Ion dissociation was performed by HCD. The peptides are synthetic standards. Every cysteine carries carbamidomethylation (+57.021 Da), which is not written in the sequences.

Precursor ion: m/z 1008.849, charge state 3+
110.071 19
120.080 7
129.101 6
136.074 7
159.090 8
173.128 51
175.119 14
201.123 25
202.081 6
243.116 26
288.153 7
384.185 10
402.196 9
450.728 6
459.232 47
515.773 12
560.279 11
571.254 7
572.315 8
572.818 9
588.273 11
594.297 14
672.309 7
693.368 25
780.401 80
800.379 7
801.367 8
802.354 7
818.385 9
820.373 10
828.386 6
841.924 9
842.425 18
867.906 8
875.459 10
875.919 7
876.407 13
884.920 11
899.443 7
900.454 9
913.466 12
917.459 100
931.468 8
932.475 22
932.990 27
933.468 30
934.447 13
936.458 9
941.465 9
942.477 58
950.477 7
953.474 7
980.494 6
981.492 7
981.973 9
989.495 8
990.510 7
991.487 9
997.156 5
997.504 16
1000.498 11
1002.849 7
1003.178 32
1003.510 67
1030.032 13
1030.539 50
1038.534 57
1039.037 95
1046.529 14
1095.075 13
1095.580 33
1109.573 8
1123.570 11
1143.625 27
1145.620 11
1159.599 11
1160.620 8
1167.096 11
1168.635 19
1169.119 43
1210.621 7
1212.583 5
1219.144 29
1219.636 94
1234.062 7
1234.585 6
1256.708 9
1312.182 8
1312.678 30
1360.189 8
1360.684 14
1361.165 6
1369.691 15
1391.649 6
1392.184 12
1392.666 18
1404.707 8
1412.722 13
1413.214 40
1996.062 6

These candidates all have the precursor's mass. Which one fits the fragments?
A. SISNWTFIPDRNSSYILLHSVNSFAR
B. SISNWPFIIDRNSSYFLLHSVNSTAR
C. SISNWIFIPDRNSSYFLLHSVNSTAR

Answer: A

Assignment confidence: 99%
Fragment annotation: 175.119 = y1, 594.297 = y5, 693.368 = y6, 780.401 = y7, 917.459 = y8, 459.232 = y8(2+), 1030.539 = y9, 515.773 = y9(2+), 1143.625 = y10, 572.315 = y10(2+), 1256.708 = y11, 1038.534 = y18(2+), 1095.075 = y19(2+), 1219.144 = y21(2+), 1312.182 = y22(2+), 1412.722 = y24(2+), 201.123 = b2, 288.153 = b3, 402.196 = b4, 588.273 = b5, 1046.529 = b9, 884.920 = b15(2+), 941.465 = b16(2+), 899.443 = y8-H2O, 981.492 = y17-NH3(2+), 1030.032 = y18-NH3(2+), 1159.599 = y20-H2O(2+), 1210.621 = y21-NH3(2+), 1360.189 = y23-H2O(2+), 1360.684 = y23-NH3(2+), 384.185 = b4-H2O, 571.254 = b5-NH3, 672.309 = b6-NH3, 818.385 = b7-H2O, 931.468 = b8-H2O, 875.919 = b15-H2O(2+), 876.407 = b15-NH3(2+), 989.495 = b17-NH3(2+), 173.128 = a2, 560.279 = a5, 1002.849 = precursor-H2O(3+), 1003.178 = precursor-NH3(3+), 202.081 = internal-SN, 110.071 = imm(H), 120.080 = imm(F), 136.074 = imm(Y), 159.090 = imm(W), 572.818 = y10(2+) iso1, 1003.510 = precursor-NH3(3+) iso1, 1039.037 = y18(2+) iso1, 1095.580 = y19(2+) iso1, 1413.214 = y24(2+) iso1